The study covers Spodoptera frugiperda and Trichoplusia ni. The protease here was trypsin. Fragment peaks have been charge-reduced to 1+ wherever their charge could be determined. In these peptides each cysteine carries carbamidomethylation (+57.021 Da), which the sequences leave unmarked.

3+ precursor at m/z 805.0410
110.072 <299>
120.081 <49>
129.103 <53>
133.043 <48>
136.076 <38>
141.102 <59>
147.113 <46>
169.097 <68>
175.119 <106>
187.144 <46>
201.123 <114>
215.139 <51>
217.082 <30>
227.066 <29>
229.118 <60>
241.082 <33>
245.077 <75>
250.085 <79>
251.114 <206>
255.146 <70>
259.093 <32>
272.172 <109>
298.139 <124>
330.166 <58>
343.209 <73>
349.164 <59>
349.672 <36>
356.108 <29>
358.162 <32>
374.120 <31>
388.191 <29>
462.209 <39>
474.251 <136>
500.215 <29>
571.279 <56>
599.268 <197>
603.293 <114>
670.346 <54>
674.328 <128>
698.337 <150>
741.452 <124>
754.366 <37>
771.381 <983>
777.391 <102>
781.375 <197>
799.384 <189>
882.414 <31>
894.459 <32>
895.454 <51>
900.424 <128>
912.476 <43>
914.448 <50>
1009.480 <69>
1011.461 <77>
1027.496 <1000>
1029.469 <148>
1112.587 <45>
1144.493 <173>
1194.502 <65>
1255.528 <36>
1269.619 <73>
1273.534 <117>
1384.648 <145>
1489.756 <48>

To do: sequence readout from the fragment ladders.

A precursor at m/z 805.0410 with charge 3+ means a neutral mass of 2412.101 Da.

y series, reading in from the C-terminus, initial value water plus a proton (19.018):
y1 175.119: +156.101 = R
y2 272.172: +97.053 = P
y3 343.209: +71.037 = A
y4 474.251: +131.042 = M
y5 603.293: +129.042 = E
y6 674.328: +71.035 = A
y7 771.381: +97.053 = P
y8 900.424: +129.043 = E
y9 1029.469: +129.045 = E
y10 1144.493: +115.024 = D
y11 1273.534: +129.041 = E
Taking the last y ion from MH+ leaves 1139.57 = an open gap

The b ions, taken from the N-terminus, build up from a proton (1.007):
b2 251.114: +250.107 = a gap consistent with S + Y
b4 462.209: +211.095 = a gap consistent with N + P
b5 599.268: +137.059 = H
b6 698.337: +99.069 = V
b7 799.384: +101.047 = T
b8 912.476: +113.092 = L/I
b9 1027.496: +115.020 = D
b11 1269.619: +242.123 = a gap consistent with E + L/I, or K + N
b12 1384.648: +115.029 = D

Across the two ladders, b 1027.496 to the complement of y 1273.534: 113.09 = L/I

Partial sequence: <gap 250.107><gap 211.095>HVTLDLEDEEPAEMAPR. L is written for L/I.

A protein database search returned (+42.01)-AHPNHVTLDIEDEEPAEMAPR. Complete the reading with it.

(+42.01)-AH accounts for the 250.107 gap (calc. 250.107).
PN accounts for the 211.095 gap (calc. 211.096).
Its calculated mass is 2412.102 Da, and the precursor gives 2412.101.

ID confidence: 99%
Ion assignments: 110.07: imm(H); 141.10: internal PA-CO; 169.10: internal PA; 175.12: y1; 187.14: internal TL-CO; 201.12: internal VT; 215.14: internal TL; 217.08: internal ED-CO; 227.07: internal ED-H2O; 229.12: y4-NH3++; 241.08: internal EE-H2O; 245.08: internal ED; 251.11: b2; 255.15: y2-NH3; 259.09: internal EE; 272.17: y2; 298.14: internal EPA; 330.17: internal TLD; 343.21: y3; 349.16: internal HPN; 349.67: b6++; 356.11: internal EDE-H2O; 358.16: internal DIE; 374.12: internal EDE; 462.21: b4; 474.25: y4; 500.22: internal PAEMA; 599.27: b5; 603.29: y5; 670.35: a6; 674.33: y6; 698.34: b6; 771.38: y7; 781.38: b7-H2O; 799.38: b7; 882.41: y8-H2O; 894.46: b8-H2O; 900.42: y8; 912.48: b8; 1009.48: b9-H2O; 1011.46: y9-H2O; 1027.50: b9; 1029.47: y9; 1144.49: y10; 1255.53: y11-H2O; 1269.62: b11; 1273.53: y11; 1384.65: b12